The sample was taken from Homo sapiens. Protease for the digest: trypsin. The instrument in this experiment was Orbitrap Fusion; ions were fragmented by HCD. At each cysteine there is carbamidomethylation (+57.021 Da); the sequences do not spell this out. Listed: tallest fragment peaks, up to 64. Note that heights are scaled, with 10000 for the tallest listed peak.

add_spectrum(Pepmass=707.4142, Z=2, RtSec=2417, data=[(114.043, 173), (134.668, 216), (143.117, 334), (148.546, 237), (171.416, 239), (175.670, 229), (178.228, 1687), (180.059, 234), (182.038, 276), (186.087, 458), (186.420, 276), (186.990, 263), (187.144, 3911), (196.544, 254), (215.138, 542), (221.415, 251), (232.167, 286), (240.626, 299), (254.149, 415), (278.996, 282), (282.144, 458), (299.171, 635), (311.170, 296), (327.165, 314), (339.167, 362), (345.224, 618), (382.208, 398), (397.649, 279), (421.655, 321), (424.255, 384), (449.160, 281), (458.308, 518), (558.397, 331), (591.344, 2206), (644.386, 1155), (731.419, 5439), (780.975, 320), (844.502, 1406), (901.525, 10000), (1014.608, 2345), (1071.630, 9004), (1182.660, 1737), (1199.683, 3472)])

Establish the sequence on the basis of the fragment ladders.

Precursor m/z 707.4142, charge 2+, neutral mass 1412.814 Da.

y ladder (C-terminus first), start = water + proton (19.018):
y(n) 345.224: +326.206 = a gap of unknown composition
y(n) 458.308: +113.084 = L/I
y(n) 644.386: +186.078 = W
y(n) 731.419: +87.033 = S
y(n) 844.502: +113.083 = L/I
y(n) 901.525: +57.023 = G
y(n) 1014.608: +113.083 = L/I
y(n) 1071.630: +57.022 = G
y(n) 1199.683: +128.053 = Q
From the last y ion to the whole peptide (MH+): 214.14 = maybe L/I + T; order not shown

Putting the steps together: [gap 214.14]QGLGLSWL[gap 326.206]. This is not a full sequence. I and L are not distinguished.

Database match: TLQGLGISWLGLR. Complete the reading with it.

214.14 = TL (calculated 214.132)
326.206 = GLR (calculated 326.207)
The whole peptide comes to 1412.814 Da, against 1412.814 measured.

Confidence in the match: 99%
Fragment matches: y3+ 345.224 | y4+ 458.308 | y5+ 644.386 | y6+ 731.419 | y7+ 844.502 | y8+ 901.525 | y9+ 1014.608 | y10+ 1071.630 | y11+ 1199.683 | b2+ 215.138 | y11-NH3+ 1182.660 | y11-H2O++ 591.344 | b4-H2O+ 382.208 | a2+ 187.144 | int. QG 186.087 | int. LQG 299.171